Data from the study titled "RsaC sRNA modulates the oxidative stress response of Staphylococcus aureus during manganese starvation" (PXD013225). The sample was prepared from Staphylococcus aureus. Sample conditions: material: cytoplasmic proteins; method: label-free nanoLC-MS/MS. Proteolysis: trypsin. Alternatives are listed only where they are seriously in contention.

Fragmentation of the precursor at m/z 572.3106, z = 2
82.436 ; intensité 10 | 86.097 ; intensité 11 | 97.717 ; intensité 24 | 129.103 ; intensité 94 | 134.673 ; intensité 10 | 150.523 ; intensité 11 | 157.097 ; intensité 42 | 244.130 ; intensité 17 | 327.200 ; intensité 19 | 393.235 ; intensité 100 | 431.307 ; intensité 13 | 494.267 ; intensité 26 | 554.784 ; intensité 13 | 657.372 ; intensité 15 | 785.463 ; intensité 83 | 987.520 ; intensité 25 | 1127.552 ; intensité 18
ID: GVSDPEQKRK (probable, 90%)
Modified residues: none
Error: +2.0 ppm
Matched intensity: 75%
Stretches of unproven order: G1-V2, P5-Q7, K8-K10
Explained peaks:
m/z 129.103: a2
m/z 157.097: b2
m/z 244.130: b3
m/z 393.235: y6(2+)
m/z 431.307: y3
m/z 494.267: y8(2+)
m/z 785.463: y6
m/z 987.520: y8